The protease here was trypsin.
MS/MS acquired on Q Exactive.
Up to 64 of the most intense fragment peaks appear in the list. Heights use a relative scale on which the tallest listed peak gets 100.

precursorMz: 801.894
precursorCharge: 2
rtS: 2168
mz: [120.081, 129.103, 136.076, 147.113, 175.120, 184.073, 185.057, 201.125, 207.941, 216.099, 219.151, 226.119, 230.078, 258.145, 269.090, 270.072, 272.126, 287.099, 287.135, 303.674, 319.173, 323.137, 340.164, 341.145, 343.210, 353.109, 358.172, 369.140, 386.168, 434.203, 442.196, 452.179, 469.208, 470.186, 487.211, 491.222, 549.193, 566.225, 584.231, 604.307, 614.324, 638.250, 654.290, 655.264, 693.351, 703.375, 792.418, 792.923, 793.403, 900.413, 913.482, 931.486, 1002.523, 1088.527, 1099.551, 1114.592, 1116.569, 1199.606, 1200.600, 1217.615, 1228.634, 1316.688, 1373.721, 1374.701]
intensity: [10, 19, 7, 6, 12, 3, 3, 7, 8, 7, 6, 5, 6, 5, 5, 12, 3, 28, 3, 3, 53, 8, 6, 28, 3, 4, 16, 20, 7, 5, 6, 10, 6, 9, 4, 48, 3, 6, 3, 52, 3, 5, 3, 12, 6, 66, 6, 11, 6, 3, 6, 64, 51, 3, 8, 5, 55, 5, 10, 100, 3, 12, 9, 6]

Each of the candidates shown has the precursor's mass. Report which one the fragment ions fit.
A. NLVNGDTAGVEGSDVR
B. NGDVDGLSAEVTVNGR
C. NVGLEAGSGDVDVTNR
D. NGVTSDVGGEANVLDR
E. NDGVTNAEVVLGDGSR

E = NDGVTNAEVVLGDGSR. Matched b and y ions: 1 for A, 5 for B, 4 for C, 1 for D and 16 for E.

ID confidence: secure
Peak identities: 175.120 y1, 201.125 internal VT, 216.099 internal TN, 230.078 b2, 258.145 internal GVT, 269.090 b3-18, 270.072 b3-17, 272.126 internal DGV, 287.099 b3, 287.135 internal TNA, 319.173 y3, 358.172 a4, 369.140 b4-17, 386.168 b4, 434.203 y4, 469.208 b5-18, 470.186 b5-17, 487.211 b5, 491.222 y5, 584.231 b6-17, 604.307 y6, 654.290 b7-18, 655.264 b7-17, 703.375 y7, 900.413 b9, 913.482 y9-18, 931.486 y9, 1002.523 y10, 1099.551 y11-17, 1116.569 y11, 1199.606 y12-18, 1200.600 y12-17, 1217.615 y12, 1316.688 y13